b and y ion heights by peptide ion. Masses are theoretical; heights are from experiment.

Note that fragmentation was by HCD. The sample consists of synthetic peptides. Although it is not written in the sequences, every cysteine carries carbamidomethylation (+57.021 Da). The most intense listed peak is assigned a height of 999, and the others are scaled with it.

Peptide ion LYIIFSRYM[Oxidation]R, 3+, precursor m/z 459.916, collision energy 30
> 175.119 [73] (y1)
> 277.155 [300] (b2)
> 364.679 [13] (y5 2+)
> 390.239 [31] (b3)
> 438.213 [143] (y6 2+)
> 485.218 [11] (y3)
> 494.755 [411] (y7 2+)
> 551.297 [999] (y8 2+)
> 632.829 [481] (y9 2+)

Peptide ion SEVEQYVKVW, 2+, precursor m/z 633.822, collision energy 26
> 205.097 [840] (y1)
> 217.082 [999] (b2)
> 304.166 [512] (y2)
> 316.150 [389] (b3)
> 411.729 [64] (y6 2+)
> 432.261 [774] (y3)
> 445.193 [235] (b4)
> 476.250 [58] (y7 2+)
> 482.243 [43] (b8 2+)
> 525.785 [186] (y8 2+)
> 531.329 [299] (y4)
> 531.777 [43] (b9 2+)
> 573.251 [139] (b5)
> 694.392 [396] (y5)
> 736.315 [320] (b6)
> 822.451 [363] (y6)
> 835.383 [441] (b7)
> 951.493 [568] (y7)
> 963.478 [143] (b8)
> 1050.562 [318] (y8)
> 1062.547 [741] (b9)

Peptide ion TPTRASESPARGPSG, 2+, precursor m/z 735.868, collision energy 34
> 199.108 [196] (b2)
> 260.124 [440] (y3)
> 300.155 [75] (b3)
> 317.146 [369] (y4)
> 456.257 [146] (b4)
> 473.247 [106] (y5)
> 577.799 [912] (b11 2+)
> 586.294 [144] (y12 2+)
> 606.310 [168] (b12 2+)
> 636.818 [149] (y13 2+)
> 641.337 [421] (y7)
> 685.345 [413] (y14 2+)
> 698.352 [100] (b14 2+)
> 728.369 [999] (y8)
> 743.368 [475] (b7)
> 830.400 [383] (b8)
> 857.411 [206] (y9)
> 944.443 [532] (y10)
> 998.490 [247] (b10)
> 1015.480 [821] (y11)

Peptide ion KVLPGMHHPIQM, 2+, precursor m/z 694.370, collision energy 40
> 150.058 [633] (y1)
> 228.171 [756] (b2)
> 278.117 [999] (y2)
> 341.255 [908] (b3)
> 488.254 [807] (y4)
> 625.313 [547] (y5)
> 762.372 [253] (y6)
> 763.428 [629] (b7)
> 900.487 [344] (b8)
> 950.434 [186] (y8)
> 1047.486 [680] (y9)
> 1160.570 [196] (y10)

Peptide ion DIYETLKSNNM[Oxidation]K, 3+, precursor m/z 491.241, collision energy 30
> 147.113 [70] (y1)
> 229.118 [149] (b2)
> 294.148 [22] (y2)
> 369.184 [41] (y6 2+)
> 392.182 [8] (b3)
> 408.191 [17] (y3)
> 425.726 [31] (y7 2+)
> 476.250 [238] (y8 2+)
> 522.234 [24] (y4)
> 532.767 [14] (b9 2+)
> 540.771 [236] (y9 2+)
> 609.266 [144] (y5)
> 622.303 [999] (y10 2+)
> 737.361 [113] (y6)
> 850.445 [41] (y7)
> 951.493 [87] (y8)

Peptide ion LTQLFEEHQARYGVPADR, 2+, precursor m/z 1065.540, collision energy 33
> 175.119 [999] (y1)
> 343.198 [97] (b3)
> 458.236 [260] (y4)
> 614.326 [74] (y6)
> 635.326 [384] (y11 2+)
> 699.847 [256] (y12 2+)
> 764.369 [42] (y13 2+)
> 777.389 [96] (y7)
> 787.392 [79] (b13 2+)
> 837.903 [35] (y14 2+)
> 894.445 [75] (y15 2+)
> 958.474 [79] (y16 2+)
> 978.484 [80] (b17 2+)
> 998.494 [74] (b8)
> 1004.527 [41] (y9)
> 1008.998 [56] (y17 2+)
> 1126.553 [64] (b9)
> 1353.691 [74] (b11)
> 1672.844 [65] (b14)
> 1955.961 [367] (b17)